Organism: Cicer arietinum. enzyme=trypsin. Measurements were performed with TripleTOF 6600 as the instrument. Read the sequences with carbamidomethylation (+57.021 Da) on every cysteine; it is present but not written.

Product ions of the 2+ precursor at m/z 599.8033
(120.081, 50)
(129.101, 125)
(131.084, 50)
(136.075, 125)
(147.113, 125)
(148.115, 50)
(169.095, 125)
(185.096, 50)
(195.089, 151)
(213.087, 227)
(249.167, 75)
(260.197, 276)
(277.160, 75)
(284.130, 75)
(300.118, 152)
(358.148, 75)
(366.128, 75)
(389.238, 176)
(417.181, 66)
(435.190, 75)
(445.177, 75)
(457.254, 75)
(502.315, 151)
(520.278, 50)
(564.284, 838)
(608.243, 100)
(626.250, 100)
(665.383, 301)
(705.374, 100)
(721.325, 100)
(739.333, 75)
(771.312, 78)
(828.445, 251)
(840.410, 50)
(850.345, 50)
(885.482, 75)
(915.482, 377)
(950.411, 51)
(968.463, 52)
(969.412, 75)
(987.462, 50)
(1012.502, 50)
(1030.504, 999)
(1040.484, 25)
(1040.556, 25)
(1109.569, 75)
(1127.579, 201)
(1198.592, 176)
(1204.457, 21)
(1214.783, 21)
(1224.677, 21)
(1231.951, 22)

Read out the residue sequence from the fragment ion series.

The precursor sits at m/z 599.8033 with charge 2+, so the neutral mass is 1197.592 Da.

The y ladder begins at 19.018 (water plus a proton) and is read from the C-terminus:
y1 147.113: +128.095 = K
y2 260.197: +113.084 = L/I
y3 389.238: +129.041 = E
y4 502.315: +113.077 = L/I
y5 665.383: +163.068 = Y
y6 828.445: +163.062 = Y
y7 915.482: +87.037 = S
y8 1030.504: +115.022 = D
Remaining mass between the last y ion and MH+: 168.10 = tentatively A + P, order unknown

These steps get as far as [gap 168.10]DSYYLELK, leaving the gaps open. Read L as L or I.

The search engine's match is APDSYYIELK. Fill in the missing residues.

AP accounts for the 168.10 gap (calc. 168.090).
Total: 1197.592 Da calculated, 1197.592 Da from the precursor.

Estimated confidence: high
Assignments:
mz,ion
147.113,y1
260.197,y2
389.238,y3
502.315,y4
665.383,y5
828.445,y6
915.482,y7
1030.504,y8
564.284,y9^2
169.095,b2
129.101,y1-H2O
1012.502,y8-H2O
1198.592,precursor
213.087,internal-PD
300.118,internal-PDS
366.128,internal-DSY
136.075,immonium Y